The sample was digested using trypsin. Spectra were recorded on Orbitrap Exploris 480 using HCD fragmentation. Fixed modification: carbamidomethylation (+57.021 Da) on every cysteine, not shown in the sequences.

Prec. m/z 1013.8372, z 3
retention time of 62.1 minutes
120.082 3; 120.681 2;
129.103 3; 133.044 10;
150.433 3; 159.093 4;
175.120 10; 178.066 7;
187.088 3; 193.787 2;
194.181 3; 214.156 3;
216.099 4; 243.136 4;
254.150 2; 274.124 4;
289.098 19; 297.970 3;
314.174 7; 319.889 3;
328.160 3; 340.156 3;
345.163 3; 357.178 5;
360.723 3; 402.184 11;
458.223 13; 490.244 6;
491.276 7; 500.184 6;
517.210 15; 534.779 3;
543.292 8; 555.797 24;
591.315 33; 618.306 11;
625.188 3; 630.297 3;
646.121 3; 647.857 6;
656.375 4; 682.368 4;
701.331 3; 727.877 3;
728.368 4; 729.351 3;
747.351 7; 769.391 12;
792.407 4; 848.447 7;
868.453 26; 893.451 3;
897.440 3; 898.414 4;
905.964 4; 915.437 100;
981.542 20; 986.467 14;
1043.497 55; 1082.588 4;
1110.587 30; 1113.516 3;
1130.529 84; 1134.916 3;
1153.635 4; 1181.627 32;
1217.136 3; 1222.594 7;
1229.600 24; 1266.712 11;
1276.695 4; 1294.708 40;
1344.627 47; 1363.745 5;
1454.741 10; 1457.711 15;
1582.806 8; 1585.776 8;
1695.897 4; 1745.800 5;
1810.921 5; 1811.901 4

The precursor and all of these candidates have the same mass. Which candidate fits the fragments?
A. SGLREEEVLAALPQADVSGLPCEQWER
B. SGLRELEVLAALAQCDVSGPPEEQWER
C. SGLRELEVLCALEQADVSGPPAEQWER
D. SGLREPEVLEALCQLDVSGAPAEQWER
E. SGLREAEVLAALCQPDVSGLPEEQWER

D

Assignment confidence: 0.99
Fragment assignments: 175.12 -> y1; 490.24 -> y3; 618.31 -> y4; 747.35 -> y5; 915.44 -> y7; 458.22 -> y7^2; 986.47 -> y8; 1043.50 -> y9; 1130.53 -> y10; 1229.60 -> y11; 1344.63 -> y12; 1457.71 -> y13; 1585.78 -> y14; 1745.80 -> y15; 543.29 -> b5; 769.39 -> b7; 868.45 -> b8; 981.54 -> b9; 491.28 -> b9^2; 1110.59 -> b10; 555.80 -> b10^2; 1181.63 -> b11; 591.32 -> b11^2; 1294.71 -> b12; 647.86 -> b12^2; 1454.74 -> b13; 727.88 -> b13^2; 1582.81 -> b14; 1695.90 -> b15; 848.45 -> b15^2; 1810.92 -> b16; 905.96 -> b16^2; 898.41 -> y7-17; 1276.70 -> b12-18; 897.44 -> b16-17^2; 1082.59 -> a10; 1153.64 -> a11; 1266.71 -> a12; 216.10 -> int(SGA); 243.14 -> int(LE); 274.12 -> int(LC); 289.10 -> int(CQ); 314.17 -> int(LEA); 345.16 -> int(ALC); 357.18 -> int(QLD); 402.18 -> int(LCQ); 517.21 -> int(CQLD); 133.04 -> immonium C(cam); 159.09 -> immonium W